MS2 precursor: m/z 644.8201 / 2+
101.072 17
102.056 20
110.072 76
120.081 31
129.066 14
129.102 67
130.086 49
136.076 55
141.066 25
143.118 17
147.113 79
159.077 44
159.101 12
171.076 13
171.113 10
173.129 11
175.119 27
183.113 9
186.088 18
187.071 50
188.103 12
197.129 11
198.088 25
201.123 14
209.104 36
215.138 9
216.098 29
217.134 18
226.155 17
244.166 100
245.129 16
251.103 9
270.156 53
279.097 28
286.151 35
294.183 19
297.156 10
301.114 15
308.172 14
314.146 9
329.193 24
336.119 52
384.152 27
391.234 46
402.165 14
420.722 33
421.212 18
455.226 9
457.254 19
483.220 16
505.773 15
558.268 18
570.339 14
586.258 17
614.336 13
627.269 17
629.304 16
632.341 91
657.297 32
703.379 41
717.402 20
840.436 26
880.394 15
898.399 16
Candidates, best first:
- YN(+0.98)GIHAPGSPFK: high
Mods: deamidation on N2
Molecular formula: C60H85N15O17
Calculated mass: 1287.6248 Da
Precursor mass error: +0.7 ppm
Share of listed intensity explained: 55%
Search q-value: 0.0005
From protein: Calponin-homology (CH) domain-containing protein (fln-1, U4PBJ9)
Protein positions: 2117-2128
Observed mass: 1287.626 Da
Order taken from the database: Y1-N2, P7-S9
Fragment assignments: [(147.113, "y1"), (294.183, "y2"), (391.234, "y3"), (632.341, "y6"), (703.379, "y7"), (840.436, "y8"), (420.722, "y8²⁺"), (505.773, "y10²⁺"), (279.097, "b2"), (336.119, "b3"), (586.258, "b5"), (657.297, "b6"), (898.399, "b9"), (129.102, "y1-H2O"), (130.086, "y1-NH3"), (614.336, "y6-H2O"), (880.394, "b9-H2O"), (251.103, "a2"), (558.268, "a5"), (629.304, "a6"), (143.118, "internal GI-CO"), (171.113, "internal GI"), (209.104, "internal HA"), (217.134, "internal PF-CO"), (245.129, "internal PF"), (308.172, "internal GIH"), (110.072, "imm(H)"), (120.081, "imm(F)"), (136.076, "imm(Y)")]

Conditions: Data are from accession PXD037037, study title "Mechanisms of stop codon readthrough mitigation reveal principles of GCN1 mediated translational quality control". Species in the dataset: Caenorhabditis elegans and Homo sapiens. Proteins were digested with trypsin. Run on Q Exactive HF, fragmented with HCD.